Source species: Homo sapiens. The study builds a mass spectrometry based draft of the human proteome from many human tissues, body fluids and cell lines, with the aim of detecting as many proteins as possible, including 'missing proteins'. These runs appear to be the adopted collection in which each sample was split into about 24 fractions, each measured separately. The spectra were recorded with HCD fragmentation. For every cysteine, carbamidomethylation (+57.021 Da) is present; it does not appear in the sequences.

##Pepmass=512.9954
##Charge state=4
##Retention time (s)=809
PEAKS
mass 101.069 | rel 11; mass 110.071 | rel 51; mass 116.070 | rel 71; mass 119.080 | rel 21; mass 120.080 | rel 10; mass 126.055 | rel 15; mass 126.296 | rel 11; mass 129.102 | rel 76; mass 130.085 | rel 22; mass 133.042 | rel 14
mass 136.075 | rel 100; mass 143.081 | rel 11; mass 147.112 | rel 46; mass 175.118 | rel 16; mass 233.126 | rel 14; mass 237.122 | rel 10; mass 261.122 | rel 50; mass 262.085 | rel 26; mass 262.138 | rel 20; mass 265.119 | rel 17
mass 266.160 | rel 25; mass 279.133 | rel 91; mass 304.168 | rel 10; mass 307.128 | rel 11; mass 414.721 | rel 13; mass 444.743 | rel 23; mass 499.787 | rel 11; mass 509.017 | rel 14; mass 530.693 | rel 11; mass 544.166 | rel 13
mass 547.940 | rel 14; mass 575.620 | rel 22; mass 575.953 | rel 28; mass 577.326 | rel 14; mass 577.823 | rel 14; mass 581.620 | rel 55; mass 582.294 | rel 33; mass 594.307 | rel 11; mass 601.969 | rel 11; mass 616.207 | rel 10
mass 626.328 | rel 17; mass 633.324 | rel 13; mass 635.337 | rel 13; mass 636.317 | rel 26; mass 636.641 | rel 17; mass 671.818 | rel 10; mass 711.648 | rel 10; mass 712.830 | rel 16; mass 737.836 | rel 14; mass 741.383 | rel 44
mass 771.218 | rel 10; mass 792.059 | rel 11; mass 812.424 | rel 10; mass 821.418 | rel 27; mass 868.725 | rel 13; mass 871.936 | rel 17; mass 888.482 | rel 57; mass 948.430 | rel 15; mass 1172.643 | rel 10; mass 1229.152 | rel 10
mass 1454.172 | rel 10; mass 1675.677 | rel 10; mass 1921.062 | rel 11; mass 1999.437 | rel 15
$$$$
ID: (+42.01)-TYTCNVDHKPSNTKVDK (high, 90%)
Modified residues: acetylation on the N-terminus
Calculated monoisotopic mass: 2047.9633 Da
Neutral mass: 2047.952 Da
Fragment ions: 147.112 y1; 262.138 y2; 888.482 y8; 444.743 y8^2; 577.326 y10^2; 741.383 y13^2; 821.418 y14^2; 547.940 y14^3; 871.936 y15^2; 581.620 y15^3; 307.128 b2; 129.102 y1-18; 130.085 y1-17; 499.787 y9-18^2; 626.328 y11-17^2; 116.070 a1; 279.133 a2; 237.122 internal YT-28; 262.085 internal TC; 265.119 internal YT; 266.160 internal HK; 110.071 Imm-H; 133.042 Imm-C(cam); 136.075 Imm-Y; 577.823 y10^2 13C